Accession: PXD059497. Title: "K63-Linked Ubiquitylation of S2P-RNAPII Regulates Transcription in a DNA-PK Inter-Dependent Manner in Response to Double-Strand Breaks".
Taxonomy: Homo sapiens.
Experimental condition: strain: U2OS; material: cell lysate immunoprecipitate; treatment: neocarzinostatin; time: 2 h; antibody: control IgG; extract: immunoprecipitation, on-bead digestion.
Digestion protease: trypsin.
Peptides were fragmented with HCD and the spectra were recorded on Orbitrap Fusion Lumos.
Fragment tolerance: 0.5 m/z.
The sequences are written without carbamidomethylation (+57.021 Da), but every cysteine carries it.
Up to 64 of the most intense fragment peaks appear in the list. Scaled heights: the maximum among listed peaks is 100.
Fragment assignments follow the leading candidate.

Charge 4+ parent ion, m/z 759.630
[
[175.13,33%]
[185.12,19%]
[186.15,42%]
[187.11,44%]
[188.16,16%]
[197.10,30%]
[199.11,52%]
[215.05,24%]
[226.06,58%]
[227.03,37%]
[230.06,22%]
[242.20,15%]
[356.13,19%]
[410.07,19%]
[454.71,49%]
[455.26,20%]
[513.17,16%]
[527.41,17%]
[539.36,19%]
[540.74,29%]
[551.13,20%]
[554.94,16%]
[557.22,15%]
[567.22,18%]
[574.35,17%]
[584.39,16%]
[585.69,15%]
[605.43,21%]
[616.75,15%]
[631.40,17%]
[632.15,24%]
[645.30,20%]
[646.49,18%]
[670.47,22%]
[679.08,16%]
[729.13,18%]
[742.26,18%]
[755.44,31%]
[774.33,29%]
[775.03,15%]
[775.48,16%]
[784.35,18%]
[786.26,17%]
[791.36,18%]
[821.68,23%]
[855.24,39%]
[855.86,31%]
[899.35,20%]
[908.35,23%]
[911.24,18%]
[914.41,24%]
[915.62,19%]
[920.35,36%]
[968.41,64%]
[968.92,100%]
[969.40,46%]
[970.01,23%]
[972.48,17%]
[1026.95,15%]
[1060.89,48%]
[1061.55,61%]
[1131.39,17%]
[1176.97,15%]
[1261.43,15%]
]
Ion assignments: 175.13 is y1, 242.20 is b2, 454.71 is y7(2+), 539.36 is b5-H2O, 540.74 is y9(2+), 551.13 is y4 or b10(2+), 557.22 is b5, 605.43 is y10(2+), 755.44 is parent-H2O(4+), 786.26 is b21(3+), 791.36 is y6-H2O or y13(2+), 855.24 is y14(2+), 908.35 is y7, 914.41 is b16(2+), 920.35 is y15(2+), 968.92 is y16(2+), 972.48 is b9, 1060.89 is y18(2+)
Putative IDs: {"KLTLTQMVGKPEELEEEGDVEEGYRR": "very strong, 99%"}
Intensity explained: 33%; Backbone bonds with an ion: 12 of 25; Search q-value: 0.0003; Protein: DNA repair endonuclease XPF (ERCC4, Q92889); Residues: 491-516; Organism: Homo sapiens; Neutral mass: 3034.491 Da; Order not fixed by the main ion series: K1-L2, T3-T5, Q6-V8, E13-E16, G18-D19, V20-E21, E22-R25